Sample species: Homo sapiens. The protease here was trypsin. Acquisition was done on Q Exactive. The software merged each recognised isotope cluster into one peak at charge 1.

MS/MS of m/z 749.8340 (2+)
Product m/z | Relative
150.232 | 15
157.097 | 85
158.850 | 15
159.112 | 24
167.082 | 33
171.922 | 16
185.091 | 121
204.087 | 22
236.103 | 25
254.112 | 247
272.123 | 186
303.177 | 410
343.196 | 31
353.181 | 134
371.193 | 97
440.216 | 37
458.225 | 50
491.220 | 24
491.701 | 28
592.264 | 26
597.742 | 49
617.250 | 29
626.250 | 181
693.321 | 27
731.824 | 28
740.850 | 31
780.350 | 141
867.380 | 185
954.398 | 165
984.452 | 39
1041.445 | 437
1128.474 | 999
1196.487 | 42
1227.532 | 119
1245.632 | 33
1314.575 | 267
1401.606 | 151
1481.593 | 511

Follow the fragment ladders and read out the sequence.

The precursor appears at m/z 749.8340 with charge 2+; its neutral mass is 1497.653 Da.

Reading from the C-terminal end, the y series starts at water plus a proton (19.018):
y2 303.177: +284.159 = a gap consistent with Q + R
y? 592.264: +289.087 = a gap consistent with C + W
y? 693.321: +101.057 = T
y? 780.350: +87.029 = S
y? 867.380: +87.030 = S
y? 954.398: +87.018 = S
y? 1041.445: +87.047 = S
y? 1128.474: +87.029 = S
y? 1227.532: +99.058 = V
y? 1314.575: +87.043 = S
y? 1401.606: +87.031 = S
The whole peptide (MH+) lies 97.05 above the last y ion, matching P

From a start of one proton (1.007), the b ions read from the N-terminal end:
b2 185.091: +184.084 = a gap consistent with P + S
b3 272.123: +87.032 = S
b4 371.193: +99.070 = V
b5 458.225: +87.032 = S
b? 1196.487: +738.262 = a gap that this step does not resolve
MH+ - H2O - last b ion: 284.16 = a gap consistent with Q + R

What the steps support is PSSVSSSSST(289.087 Da)(284.159 Da); they leave the rest open.

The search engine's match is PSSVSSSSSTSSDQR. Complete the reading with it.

SSD accounts for the 289.087 gap (calc. 289.091).
QR accounts for the 284.159 gap (calc. 284.160).
Whole peptide: calculated 1497.654 Da, measured 1497.653.

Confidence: almost certain, 99%
Fragment ions: 157.097 a2 | 167.082 b2-H2O | 185.091 b2 | 254.112 b3-H2O | 272.123 b3 | 303.177 y2 | 343.196 a4 | 353.181 b4-H2O | 371.193 b4 | 440.216 b5-H2O | 458.225 b5 | 592.264 y5 | 693.321 y6 | 780.350 y7 | 867.380 y8 | 954.398 y9 | 1041.445 y10 | 1128.474 y11 | 1196.487 b13 | 1227.532 y12 | 1314.575 y13 | 1401.606 y14